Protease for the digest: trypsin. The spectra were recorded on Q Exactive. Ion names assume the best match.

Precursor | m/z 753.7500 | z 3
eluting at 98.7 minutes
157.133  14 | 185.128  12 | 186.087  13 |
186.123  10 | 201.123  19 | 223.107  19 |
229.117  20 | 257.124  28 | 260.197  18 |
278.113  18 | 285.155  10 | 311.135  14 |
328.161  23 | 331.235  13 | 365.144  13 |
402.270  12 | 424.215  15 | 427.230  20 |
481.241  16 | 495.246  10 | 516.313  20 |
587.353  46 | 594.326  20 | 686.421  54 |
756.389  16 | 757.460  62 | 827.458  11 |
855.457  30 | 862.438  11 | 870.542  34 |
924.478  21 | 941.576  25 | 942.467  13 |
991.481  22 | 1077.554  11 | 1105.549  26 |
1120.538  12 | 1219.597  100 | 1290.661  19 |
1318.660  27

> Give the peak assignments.
260.197 [y2]; 331.235 [y3]; 402.270 [y4]; 516.313 [y5]; 587.353 [y6]; 686.421 [y7]; 757.460 [y8]; 870.542 [y9]; 941.576 [y10]; 229.117 [b2]; 756.389 [b6]; 855.457 [b7]; 1105.549 [b9]; 1219.597 [b10]; 1318.660 [b11]; 924.478 [b8-H2O]; 201.123 [a2]; 827.458 [a7]; 1077.554 [a9]; 1290.661 [a11]; 157.133 [internal-AL-CO]; 185.128 [internal-AL]; 186.087 [internal-AN]; 257.124 [internal-ANA]; 278.113 [internal-YN]; 285.155 [internal-NVA]; 328.161 [internal-ANAA]; 365.144 [internal-SYN]

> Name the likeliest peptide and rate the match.
VEELREVSYNVALAVANAAIK (confidence 99%)

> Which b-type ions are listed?
b2, b6, b7, b9, b10 and b11.

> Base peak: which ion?
Ion b10 is the peak at m/z 1219.597: the first 10 residues (VEELREVSYN), charge 1+.